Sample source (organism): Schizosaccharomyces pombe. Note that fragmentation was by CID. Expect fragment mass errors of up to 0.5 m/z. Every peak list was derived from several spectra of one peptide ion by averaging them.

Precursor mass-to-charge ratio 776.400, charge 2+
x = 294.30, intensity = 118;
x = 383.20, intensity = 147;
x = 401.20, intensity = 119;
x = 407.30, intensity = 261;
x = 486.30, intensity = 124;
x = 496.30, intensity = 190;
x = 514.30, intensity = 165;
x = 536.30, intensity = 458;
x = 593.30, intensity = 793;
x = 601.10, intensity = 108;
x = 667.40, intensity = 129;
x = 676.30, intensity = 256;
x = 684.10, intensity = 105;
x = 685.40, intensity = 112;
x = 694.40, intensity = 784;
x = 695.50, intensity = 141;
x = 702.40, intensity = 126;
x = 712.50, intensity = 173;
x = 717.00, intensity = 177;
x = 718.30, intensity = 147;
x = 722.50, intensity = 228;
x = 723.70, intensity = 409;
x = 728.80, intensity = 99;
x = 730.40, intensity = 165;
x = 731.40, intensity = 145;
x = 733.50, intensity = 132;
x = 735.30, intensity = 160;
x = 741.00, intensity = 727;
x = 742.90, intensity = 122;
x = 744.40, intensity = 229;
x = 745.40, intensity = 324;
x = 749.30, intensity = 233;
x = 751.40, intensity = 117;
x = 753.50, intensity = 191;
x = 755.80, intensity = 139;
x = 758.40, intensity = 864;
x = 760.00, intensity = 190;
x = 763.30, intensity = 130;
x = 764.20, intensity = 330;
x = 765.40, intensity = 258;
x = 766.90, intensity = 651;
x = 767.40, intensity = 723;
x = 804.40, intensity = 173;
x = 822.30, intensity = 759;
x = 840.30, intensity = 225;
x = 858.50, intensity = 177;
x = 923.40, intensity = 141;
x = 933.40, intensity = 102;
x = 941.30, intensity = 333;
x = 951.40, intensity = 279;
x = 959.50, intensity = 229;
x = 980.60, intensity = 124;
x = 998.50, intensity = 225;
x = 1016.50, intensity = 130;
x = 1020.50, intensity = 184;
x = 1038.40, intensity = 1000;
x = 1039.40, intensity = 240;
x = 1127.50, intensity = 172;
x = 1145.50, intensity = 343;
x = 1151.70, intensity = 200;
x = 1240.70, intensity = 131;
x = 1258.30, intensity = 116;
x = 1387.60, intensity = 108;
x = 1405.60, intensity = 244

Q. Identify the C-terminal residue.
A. K, lysine.

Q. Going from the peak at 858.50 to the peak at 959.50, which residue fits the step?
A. The observed gap, 101.00, agrees with the residue mass of threonine (T), 101.05.

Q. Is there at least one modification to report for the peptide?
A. Yes. Modification entry: oxidation on M14.

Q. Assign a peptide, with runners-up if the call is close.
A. SISLISEGATGEIM(+15.99)K, near certain

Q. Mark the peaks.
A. 294.30 = y2 | 407.30 = y3 | 536.30 = y4 | 593.30 = y5 | 694.40 = y6 | 822.30 = y8 | 951.40 = y9 | 1038.40 = y10 | 1151.70 = y11 | 401.20 = b4 | 514.30 = b5 | 730.40 = b7 | 858.50 = b9 | 959.50 = b10 | 1016.50 = b11 | 1145.50 = b12 | 1405.60 = b14 | 804.40 = y8-H2O | 933.40 = y9-H2O | 1020.50 = y10-H2O | 496.30 = b5-H2O | 712.50 = b7-H2O | 840.30 = b9-H2O | 998.50 = b11-H2O | 1127.50 = b12-H2O | 1240.70 = b13-H2O | 1387.60 = b14-H2O | 486.30 = a5 | 383.20 = b4-H2O or y7^2 | 676.30 = y6-H2O or y13^2 | 767.40 = precursor-H2O^2 | 695.50 = y6 iso1 | 1039.40 = y10 iso1